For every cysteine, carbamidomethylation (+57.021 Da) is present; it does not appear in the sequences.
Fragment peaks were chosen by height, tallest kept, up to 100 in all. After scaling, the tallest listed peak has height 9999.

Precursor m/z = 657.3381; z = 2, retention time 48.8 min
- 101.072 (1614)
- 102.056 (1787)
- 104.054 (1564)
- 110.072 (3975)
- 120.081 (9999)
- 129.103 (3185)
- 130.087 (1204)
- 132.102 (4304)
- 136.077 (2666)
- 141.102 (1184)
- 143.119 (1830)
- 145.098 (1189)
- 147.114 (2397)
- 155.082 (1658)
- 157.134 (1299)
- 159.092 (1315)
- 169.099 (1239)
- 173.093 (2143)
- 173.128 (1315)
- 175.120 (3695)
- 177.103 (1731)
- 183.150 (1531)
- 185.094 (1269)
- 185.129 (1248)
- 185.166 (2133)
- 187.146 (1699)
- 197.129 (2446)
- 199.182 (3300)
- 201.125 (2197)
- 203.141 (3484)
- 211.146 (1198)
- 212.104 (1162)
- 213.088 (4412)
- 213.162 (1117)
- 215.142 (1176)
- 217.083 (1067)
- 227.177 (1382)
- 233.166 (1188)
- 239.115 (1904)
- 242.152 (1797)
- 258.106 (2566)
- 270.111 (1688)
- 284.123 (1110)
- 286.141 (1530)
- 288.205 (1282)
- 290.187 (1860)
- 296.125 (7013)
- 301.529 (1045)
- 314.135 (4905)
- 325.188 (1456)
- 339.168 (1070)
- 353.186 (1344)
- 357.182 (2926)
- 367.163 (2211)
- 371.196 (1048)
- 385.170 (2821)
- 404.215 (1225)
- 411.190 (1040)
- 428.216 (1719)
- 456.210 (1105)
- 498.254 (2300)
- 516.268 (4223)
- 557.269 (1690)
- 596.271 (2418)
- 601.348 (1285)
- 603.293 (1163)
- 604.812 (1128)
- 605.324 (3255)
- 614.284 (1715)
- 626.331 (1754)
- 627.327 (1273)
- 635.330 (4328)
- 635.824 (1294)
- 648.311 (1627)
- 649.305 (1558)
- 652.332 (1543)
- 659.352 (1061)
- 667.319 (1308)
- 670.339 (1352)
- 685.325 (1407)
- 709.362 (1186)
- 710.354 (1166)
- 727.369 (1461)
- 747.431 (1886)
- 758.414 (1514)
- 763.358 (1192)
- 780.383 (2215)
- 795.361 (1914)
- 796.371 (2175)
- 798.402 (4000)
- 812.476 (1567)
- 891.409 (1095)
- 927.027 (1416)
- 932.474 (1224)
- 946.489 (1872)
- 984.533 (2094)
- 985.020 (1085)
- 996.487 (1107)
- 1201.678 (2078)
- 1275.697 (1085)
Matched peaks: y1 +L = 132.102, y2 +A = 203.141, y5 +PDT = 516.268, b3 +EGA = 258.106, b4 +L = 371.196, b6 +QD = 614.284, b7 +L = 727.369, b8 +A = 798.402, y2-H2O = 185.129, y5-H2O = 498.254, b4-H2O = 353.186, b6-H2O = 596.271, b7-H2O = 709.362, b8-H2O = 780.383, a1 = 102.056, imm. Q = 101.072
Proposed peptides:
1. EGALQDLAPDTAL (confident)
Modifications: none; Formula: C56H92N14O22; Theoretical neutral mass: 1312.6511 Da; Precursor mass error: +8.1 ppm; Explained intensity: 19%; Cleavages seen: 7 of 12; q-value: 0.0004; Source protein: V-type proton ATPase subunit B, kidney isoform (ATP6V1B1, P15313); Residues: 501-513; Residues whose order the peaks leave open: E1-A3, Q5-D6, P9-T11

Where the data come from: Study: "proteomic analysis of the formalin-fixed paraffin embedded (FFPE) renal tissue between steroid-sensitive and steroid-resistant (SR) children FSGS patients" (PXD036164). Sample species: Homo sapiens. Pediatric focal segmental glomerulosclerosis patients were compared by steroid response to find proteins and pathways linked to steroid resistance. Formalin-fixed paraffin-embedded renal biopsies from steroid-sensitive and steroid-resistant patients were profiled by label-free LC-MS/MS proteomics. Sample details: material: kidney biopsy, formalin-fixed paraffin-embedded; clinical group: focal segmental glomerulosclerosis (children). Proteolysis: trypsin. Data were collected with HCD fragmentation on Q Exactive HF.